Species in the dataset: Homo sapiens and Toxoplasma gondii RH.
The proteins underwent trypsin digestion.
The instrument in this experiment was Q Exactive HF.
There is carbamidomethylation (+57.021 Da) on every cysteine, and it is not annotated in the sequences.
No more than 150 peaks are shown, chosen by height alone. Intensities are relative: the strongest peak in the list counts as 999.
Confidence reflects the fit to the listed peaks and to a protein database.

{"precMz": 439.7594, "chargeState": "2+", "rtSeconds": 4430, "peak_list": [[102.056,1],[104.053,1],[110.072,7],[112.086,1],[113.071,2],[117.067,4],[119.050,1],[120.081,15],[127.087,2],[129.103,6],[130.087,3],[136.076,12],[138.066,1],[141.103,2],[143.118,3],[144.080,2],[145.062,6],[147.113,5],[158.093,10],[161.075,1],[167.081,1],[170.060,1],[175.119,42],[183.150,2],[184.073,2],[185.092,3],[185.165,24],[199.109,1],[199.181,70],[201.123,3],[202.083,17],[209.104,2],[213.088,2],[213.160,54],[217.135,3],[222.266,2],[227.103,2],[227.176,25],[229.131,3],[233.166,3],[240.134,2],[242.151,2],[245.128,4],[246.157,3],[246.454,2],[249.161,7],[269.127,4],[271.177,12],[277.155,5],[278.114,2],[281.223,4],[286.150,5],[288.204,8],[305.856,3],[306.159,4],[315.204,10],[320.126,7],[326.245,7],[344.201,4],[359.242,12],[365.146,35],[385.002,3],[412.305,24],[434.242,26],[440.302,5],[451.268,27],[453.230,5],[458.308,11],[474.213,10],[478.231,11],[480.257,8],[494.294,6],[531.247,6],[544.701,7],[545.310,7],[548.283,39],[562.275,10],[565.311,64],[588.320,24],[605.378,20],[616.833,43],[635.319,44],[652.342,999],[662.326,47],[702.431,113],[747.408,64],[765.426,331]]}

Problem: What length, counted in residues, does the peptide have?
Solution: It has 7 residues.

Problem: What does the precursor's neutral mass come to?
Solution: A neutral mass of 877.504 Da follows from (m/z − 1.00728) × 2.

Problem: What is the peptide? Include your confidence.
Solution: LLSNYLR
Confidence: 0.99

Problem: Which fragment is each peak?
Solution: immonium R-NH3 (112.09), immonium Y (136.08), y1-NH3 (158.09), y1 (175.12), a2 (199.18), internal LS (201.12), b2 (227.18), internal YL-CO (249.16), y2-NH3 (271.18), internal YL (277.16), internal NY (278.11), y2 (288.20), internal SNY (365.15), y3-NH3 (434.24), y3 (451.27), internal LSNY (478.23), y4-NH3 (548.28), y4 (565.31), y5-NH3 (635.32), y5 (652.34), y6 (765.43)
Apparently also in the isolation window: SGGMERPFVLAR, charge 3, m/z 440.57; its peaks: b2 (145.06), b3 (202.08), y2 (246.16), y3 (359.24), y4 (458.31), y5 (605.38), y6 (702.43)